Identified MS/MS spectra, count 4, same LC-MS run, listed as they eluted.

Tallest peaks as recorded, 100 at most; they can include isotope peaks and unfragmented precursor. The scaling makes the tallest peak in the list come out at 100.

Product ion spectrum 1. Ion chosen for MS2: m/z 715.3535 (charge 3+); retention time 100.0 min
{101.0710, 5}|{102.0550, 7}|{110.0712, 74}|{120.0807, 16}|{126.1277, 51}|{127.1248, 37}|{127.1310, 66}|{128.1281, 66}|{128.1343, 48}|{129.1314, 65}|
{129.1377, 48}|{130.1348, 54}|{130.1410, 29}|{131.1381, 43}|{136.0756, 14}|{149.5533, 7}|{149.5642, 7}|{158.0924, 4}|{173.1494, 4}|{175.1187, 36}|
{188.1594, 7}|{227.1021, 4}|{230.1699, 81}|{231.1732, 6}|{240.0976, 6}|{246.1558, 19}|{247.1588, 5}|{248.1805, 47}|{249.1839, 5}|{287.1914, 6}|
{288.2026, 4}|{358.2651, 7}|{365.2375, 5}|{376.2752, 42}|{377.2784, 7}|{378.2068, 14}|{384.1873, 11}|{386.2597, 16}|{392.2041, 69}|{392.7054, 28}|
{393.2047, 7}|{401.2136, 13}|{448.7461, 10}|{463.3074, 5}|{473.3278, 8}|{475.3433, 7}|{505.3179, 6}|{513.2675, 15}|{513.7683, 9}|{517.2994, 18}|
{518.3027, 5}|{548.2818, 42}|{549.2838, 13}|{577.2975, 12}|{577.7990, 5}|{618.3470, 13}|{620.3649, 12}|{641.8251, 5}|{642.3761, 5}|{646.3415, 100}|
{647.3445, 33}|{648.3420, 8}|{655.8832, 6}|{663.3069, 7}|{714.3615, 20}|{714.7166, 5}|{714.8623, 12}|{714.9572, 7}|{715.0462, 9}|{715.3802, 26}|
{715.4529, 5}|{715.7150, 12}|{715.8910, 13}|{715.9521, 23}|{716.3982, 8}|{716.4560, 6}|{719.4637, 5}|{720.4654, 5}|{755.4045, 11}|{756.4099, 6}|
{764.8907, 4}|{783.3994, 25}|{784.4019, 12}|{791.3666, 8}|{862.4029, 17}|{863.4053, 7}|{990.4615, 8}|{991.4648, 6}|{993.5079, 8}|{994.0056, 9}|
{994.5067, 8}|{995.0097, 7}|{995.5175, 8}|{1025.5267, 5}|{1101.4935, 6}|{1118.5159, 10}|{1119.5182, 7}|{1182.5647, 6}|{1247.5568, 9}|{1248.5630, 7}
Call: [+229.1629]-GVMEHLEQQAQDFPER as its M+1 isotope [99%]
Peak identities: 175.1187 [y1], 401.2136 [y3], 548.2818 [y4], 663.3069 [y5], 791.3666 [y6], 862.4029 [y7], 990.4615 [y8], 1118.5159 [y9], 1247.5568 [y10], 287.1914 [b1], 386.2597 [b2], 517.2994 [b3], 646.3415 [b4], 783.3994 [b5], 392.2041 [b5^2], 448.7461 [b6^2], 1025.5267 [b7], 513.2675 [b7^2], 577.2975 [b8^2], 158.0924 [y1-17], 384.1873 [y3-17], 1101.4935 [y9-17], 358.2651 [a2], 618.3470 [a4], 755.4045 [a5], 227.1021 [PE internal], 101.0710 [immonium Q], 102.0550 [immonium E], 110.0712 [immonium H], 120.0807 [immonium F], 230.1699 [intact tag], 126.1277 [reporter], 127.1248 [reporter], 127.1310 [reporter], 128.1281 [reporter], 128.1343 [reporter], 129.1314 [reporter], 129.1377 [reporter], 130.1348 [reporter], 130.1410 [reporter], 131.1381 [reporter], 231.1732 [intact tag M+1], 392.7054 [b5^2 M+1], 393.2047 [b5^2 M+2], 513.7683 [b7^2 M+1], 518.3027 [b3 M+1], 549.2838 [y4 M+1], 577.7990 [b8^2 M+1], 647.3445 [b4 M+1], 648.3420 [b4 M+2], 756.4099 [a5 M+1], 784.4019 [b5 M+1], 863.4053 [y7 M+1], 991.4648 [y8 M+1], 1119.5182 [y9 M+1], 1248.5630 [y10 M+1]

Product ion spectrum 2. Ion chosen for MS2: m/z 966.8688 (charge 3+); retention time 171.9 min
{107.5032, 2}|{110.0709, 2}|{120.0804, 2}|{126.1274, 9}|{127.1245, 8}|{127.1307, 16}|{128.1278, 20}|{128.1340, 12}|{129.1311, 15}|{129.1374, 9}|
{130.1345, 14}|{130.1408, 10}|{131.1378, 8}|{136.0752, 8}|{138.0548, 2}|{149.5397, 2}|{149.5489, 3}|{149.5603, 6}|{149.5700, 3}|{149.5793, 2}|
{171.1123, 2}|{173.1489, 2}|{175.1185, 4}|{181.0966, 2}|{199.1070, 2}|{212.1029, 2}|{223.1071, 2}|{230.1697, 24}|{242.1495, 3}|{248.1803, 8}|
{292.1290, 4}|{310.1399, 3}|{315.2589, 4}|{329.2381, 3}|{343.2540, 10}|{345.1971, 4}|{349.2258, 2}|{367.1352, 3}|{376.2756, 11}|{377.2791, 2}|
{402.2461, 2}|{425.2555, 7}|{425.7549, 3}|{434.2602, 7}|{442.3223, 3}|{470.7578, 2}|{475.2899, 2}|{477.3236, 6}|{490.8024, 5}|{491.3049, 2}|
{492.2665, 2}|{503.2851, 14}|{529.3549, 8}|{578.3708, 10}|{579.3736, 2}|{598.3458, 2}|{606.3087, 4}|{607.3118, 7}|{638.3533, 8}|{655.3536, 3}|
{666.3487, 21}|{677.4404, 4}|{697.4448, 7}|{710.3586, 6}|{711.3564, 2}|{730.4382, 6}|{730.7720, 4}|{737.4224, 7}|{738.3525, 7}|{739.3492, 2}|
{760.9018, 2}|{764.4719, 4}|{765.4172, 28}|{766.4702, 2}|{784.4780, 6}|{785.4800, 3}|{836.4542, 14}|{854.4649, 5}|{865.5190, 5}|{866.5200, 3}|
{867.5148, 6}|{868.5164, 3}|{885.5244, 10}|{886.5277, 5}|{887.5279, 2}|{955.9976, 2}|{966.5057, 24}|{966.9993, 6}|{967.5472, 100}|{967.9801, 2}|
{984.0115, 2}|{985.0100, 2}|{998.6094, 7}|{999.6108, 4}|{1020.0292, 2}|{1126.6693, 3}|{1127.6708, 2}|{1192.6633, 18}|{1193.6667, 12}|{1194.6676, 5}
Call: [+229.1629]-VLSPASTLQSSYQIPTETSVTTK[+229.1629] as its M+2 isotope [98%]
Peak identities: 376.2756 [y1], 477.3236 [y2], 578.3708 [y3], 677.4404 [y4], 764.4719 [y5], 865.5190 [y6], 1192.6633 [y9], 329.2381 [b1], 442.3223 [b2], 529.3549 [b3], 697.4448 [b5], 784.4780 [b6], 885.5244 [b7], 998.6094 [b8], 1126.6693 [b9], 766.4702 [b6-18], 867.5148 [b7-18], 136.0752 [immonium Y], 230.1697 [intact tag], 126.1274 [reporter], 127.1245 [reporter], 127.1307 [reporter], 128.1278 [reporter], 128.1340 [reporter], 129.1311 [reporter], 129.1374 [reporter], 130.1345 [reporter], 130.1408 [reporter], 131.1378 [reporter], 377.2791 [y1 M+1], 579.3736 [y3 M+1], 785.4800 [b6 M+1], 866.5200 [y6 M+1], 868.5164 [b7-18 M+1], 886.5277 [b7 M+1], 887.5279 [b7 M+2], 999.6108 [b8 M+1], 1127.6708 [b9 M+1], 1193.6667 [y9 M+1], 1194.6676 [y9 M+2]

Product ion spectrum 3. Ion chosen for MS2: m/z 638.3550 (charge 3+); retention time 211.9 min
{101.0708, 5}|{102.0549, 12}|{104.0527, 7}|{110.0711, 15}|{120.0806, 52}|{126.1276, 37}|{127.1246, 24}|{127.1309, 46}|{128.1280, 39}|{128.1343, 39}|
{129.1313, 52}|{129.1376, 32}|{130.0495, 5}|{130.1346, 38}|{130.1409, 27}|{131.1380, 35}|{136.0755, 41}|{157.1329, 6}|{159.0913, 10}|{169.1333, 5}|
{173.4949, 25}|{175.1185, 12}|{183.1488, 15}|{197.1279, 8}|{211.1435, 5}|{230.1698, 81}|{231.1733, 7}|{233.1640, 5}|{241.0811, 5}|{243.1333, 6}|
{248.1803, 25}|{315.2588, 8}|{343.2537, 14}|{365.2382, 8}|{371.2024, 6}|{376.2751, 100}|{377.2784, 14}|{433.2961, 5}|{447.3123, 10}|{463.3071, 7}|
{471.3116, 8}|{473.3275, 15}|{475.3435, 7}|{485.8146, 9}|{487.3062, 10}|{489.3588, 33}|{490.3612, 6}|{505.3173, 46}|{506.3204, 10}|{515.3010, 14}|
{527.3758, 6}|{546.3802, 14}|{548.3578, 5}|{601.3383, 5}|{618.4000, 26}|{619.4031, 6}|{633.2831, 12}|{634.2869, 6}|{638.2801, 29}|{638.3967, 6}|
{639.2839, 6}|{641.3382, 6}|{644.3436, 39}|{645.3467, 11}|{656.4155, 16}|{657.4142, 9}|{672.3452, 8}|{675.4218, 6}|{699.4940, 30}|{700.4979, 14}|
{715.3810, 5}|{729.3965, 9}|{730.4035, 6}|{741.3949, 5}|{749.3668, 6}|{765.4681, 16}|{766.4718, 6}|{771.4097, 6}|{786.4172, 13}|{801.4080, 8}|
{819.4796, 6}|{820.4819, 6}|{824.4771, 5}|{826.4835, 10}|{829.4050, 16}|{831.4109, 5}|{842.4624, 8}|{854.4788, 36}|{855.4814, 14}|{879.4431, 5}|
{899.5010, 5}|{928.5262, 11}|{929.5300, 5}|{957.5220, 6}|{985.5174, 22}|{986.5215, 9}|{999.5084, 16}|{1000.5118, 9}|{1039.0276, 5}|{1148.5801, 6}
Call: [+229.1629]-GK[+100.0160]EPLMYFIEK[+229.1629] [90%]
Peak identities: 376.2751 [y1], 505.3173 [y2], 618.4000 [y3], 765.4681 [y4], 928.5262 [y5], 515.3010 [b2], 644.3436 [b3], 741.3949 [b4], 371.2024 [b4^2], 854.4788 [b5], 985.5174 [b6], 1148.5801 [b7], 487.3062 [a2], 826.4835 [a5], 957.5220 [a6], 102.0549 [immonium E], 104.0527 [immonium M], 120.0806 [immonium F], 136.0755 [immonium Y], 230.1698 [intact tag], 126.1276 [reporter], 127.1246 [reporter], 127.1309 [reporter], 128.1280 [reporter], 128.1343 [reporter], 129.1313 [reporter], 129.1376 [reporter], 130.1346 [reporter], 130.1409 [reporter], 131.1380 [reporter], 231.1733 [intact tag M+1], 377.2784 [y1 M+1], 506.3204 [y2 M+1], 619.4031 [y3 M+1], 645.3467 [b3 M+1], 766.4718 [y4 M+1], 855.4814 [b5 M+1], 929.5300 [y5 M+1], 986.5215 [b6 M+1]

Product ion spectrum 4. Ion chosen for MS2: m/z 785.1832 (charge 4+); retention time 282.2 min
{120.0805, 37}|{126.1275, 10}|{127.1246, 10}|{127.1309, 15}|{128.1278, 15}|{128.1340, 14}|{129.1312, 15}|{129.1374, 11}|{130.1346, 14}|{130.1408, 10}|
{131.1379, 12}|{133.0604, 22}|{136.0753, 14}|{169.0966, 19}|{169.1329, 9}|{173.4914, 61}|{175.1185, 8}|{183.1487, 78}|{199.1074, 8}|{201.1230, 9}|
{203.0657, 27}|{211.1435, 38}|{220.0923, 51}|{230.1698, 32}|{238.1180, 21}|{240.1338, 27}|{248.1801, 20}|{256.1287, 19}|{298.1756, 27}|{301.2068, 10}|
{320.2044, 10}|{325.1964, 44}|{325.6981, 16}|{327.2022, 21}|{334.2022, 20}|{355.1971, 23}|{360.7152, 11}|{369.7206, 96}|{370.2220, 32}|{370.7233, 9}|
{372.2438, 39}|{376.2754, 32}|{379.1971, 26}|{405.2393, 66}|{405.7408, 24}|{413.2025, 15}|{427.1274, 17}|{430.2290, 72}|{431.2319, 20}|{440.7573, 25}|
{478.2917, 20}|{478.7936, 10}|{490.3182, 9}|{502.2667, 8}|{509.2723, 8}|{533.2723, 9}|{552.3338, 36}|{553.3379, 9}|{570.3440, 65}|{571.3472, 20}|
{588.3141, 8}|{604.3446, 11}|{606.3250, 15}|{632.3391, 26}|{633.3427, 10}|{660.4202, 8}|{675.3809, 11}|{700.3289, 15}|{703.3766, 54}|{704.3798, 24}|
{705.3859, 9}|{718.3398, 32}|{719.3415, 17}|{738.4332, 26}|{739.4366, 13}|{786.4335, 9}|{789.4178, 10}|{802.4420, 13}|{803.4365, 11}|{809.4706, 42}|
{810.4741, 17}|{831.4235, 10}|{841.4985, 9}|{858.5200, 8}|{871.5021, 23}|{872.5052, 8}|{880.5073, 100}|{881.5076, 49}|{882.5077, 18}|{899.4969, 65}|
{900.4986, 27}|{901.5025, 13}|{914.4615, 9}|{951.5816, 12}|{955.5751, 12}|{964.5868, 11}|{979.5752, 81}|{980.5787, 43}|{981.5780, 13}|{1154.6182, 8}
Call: [+229.1629]-AAPTPAAAVPPPSPGVAPVPTGVFTDIPISN [90%]
Peak identities: 133.0604 [y1], 220.0923 [y2], 430.2290 [y4], 301.2068 [b1], 372.2438 [b2], 570.3440 [b4], 738.4332 [b6], 809.4706 [b7], 880.5073 [b8], 979.5752 [b9], 203.0657 [y2-17], 413.2025 [y4-17], 552.3338 [b4-18], 951.5816 [a9], 238.1180 [PTG-18 internal], 240.1338 [PAA internal], 256.1287 [PTG internal], 298.1756 [VPT internal], 355.1971 [VPTG internal], 379.1971 [PPPS internal], 502.2667 [PTGVF internal], 509.2723 [PTPAAA internal], 533.2723 [PPPSPG internal], 120.0805 [immonium F], 230.1698 [intact tag], 126.1275 [reporter], 127.1246 [reporter], 127.1309 [reporter], 128.1278 [reporter], 128.1340 [reporter], 129.1312 [reporter], 129.1374 [reporter], 130.1346 [reporter], 130.1408 [reporter], 131.1379 [reporter], 431.2319 [y4 M+1], 553.3379 [b4-18 M+1], 571.3472 [b4 M+1], 739.4366 [b6 M+1], 810.4741 [b7 M+1], 881.5076 [b8 M+1], 882.5077 [b8 M+2], 980.5787 [b9 M+1], 981.5780 [b9 M+2]

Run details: Sampled organism(s): Sus scrofa domesticus. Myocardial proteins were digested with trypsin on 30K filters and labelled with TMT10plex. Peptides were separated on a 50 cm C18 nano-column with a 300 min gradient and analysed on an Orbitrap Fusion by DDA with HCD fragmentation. Recorded for this sample: strain: Large White; material: myocardial tissue. Protease: trypsin. Measured on Orbitrap Fusion (HCD).